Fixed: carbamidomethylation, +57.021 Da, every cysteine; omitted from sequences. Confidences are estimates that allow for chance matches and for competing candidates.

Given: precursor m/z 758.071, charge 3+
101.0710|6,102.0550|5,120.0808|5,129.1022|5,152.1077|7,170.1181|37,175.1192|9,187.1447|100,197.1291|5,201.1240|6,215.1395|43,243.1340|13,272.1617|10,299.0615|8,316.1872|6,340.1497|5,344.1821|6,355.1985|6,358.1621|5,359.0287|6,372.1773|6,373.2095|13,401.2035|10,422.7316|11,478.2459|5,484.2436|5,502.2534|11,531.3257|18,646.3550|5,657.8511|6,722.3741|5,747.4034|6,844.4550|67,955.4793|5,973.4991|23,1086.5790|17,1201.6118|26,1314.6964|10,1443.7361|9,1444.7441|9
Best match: TLTGK[hydroxyisobutyryl]EIEIDIEPTDKVER (90%)
PTMs: hydroxyisobutyrylation on K5 | Molecular formula: C98H166N24O37 | Calculated monoisotopic mass: 2271.1846 Da | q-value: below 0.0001
Ion assignments:
- a2, 187.1447
- y7, 844.4550
- b2, 215.1395
- y10, 1201.6118
- y8, 973.4991
- y4, 531.3257
- y9, 1086.5790
- int. EI, 243.1340
- b4, 373.2095
- int. TGK[hydroxyisobutyryl]E, 502.2534
- y7²⁺, 422.7316
- int. GK[hydroxyisobutyryl]E, 401.2035
- int. GK[hydroxyisobutyryl], 272.1617
- y11, 1314.6964
- y12 isotope, 1444.7441
- y12, 1443.7361
- y1, 175.1192
- b4-H2O, 355.1985
- y6, 747.4034
- y11²⁺, 657.8511
- int. K[hydroxyisobutyryl]E, 344.1821
- b3, 316.1872
- int. EIE, 372.1773
- b2-H2O, 197.1291
- y8-H2O²⁺, 478.2459
- int. EID-H2O, 340.1497
- y5, 646.3550
- y12²⁺, 722.3741
- imm. E, 102.0550
- y8-H2O, 955.4793
- int. EID, 358.1621

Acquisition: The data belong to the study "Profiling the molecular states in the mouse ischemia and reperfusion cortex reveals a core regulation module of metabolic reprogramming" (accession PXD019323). Sample species: Mus musculus. Proteolysis: trypsin. MS/MS on Q Exactive Plus, fragmentation by HCD.